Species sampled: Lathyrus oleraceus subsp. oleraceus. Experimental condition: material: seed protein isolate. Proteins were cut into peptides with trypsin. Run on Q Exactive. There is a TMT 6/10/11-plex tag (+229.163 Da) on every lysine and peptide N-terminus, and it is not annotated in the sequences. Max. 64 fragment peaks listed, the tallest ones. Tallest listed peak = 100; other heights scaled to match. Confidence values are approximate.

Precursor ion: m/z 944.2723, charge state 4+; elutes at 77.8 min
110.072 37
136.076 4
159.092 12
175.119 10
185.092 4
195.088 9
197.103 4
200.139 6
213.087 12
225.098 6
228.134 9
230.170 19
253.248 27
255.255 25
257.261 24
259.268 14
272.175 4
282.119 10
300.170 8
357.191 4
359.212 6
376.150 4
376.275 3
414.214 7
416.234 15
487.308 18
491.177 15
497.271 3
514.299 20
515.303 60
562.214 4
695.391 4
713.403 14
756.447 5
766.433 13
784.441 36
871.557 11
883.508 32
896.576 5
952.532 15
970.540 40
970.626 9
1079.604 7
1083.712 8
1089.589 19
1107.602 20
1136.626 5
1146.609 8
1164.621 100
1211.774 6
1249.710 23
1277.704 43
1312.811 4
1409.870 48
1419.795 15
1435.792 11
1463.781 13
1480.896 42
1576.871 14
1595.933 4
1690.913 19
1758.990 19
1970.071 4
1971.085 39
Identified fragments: 110.072: immonium H | 136.076: immonium Y | 159.092: immonium W | 175.119: y1 | 185.092: int(PD-28) | 195.088: int(HG) | 197.103: int(SH-28) | 200.139: int(LN-28) | 213.087: int(PD) | 225.098: int(SH) | 228.134: int(LN) | 230.170: intact tag | 272.175: int(LW-28) | 282.119: int(SHG) | 300.170: int(LW) | 357.191: int(GLW) | 359.212: b1 | 376.150: int(PDY) | 414.214: int(WLN) | 416.234: b2 | 487.308: a3 | 491.177: int(PDYD) | 497.271: y4-17 | 514.299: y4 | 515.303: b3 | 562.214: int(PDYDA) | 695.391: y16^3 | 713.403: b5 | 756.447: a6 | 766.433: b6-18 | 784.441: b6 | 871.557: y5 | 883.508: b7 | 896.576: int(PTQLVK) | 952.532: b8-18 | 970.540: b8 | 970.626: y6 | 1079.604: a9 | 1083.712: y7 | 1089.589: b9-18 | 1107.602: b9 | 1136.626: a10 | 1146.609: b10-18 | 1164.621: b10 | 1211.774: y8 | 1249.710: a11 | 1277.704: b11 | 1312.811: y9 | 1409.870: y10 | 1435.792: a12 | 1463.781: b12 | 1480.896: y11 | 1576.871: b13 | 1595.933: y12 | 1690.913: b14 | 1758.990: y13 | 1971.085: y15
Candidates:
- EGVPTAVSHGLWLNIPDYDAPTQLVKPLER 99%
Modifications: only the fixed ones | Formula: C167[13C]8H275N41[15N]2O49 | Monoisotopic mass: 3773.0558 Da | Precursor mass error: +1.1 ppm | Explained intensity: 89% | Protein: UDP-arabinopyranose mutase (KIW84_036192, A0A9D4Y4X1) | Protein positions: 156-185 | Species: Pisum sativum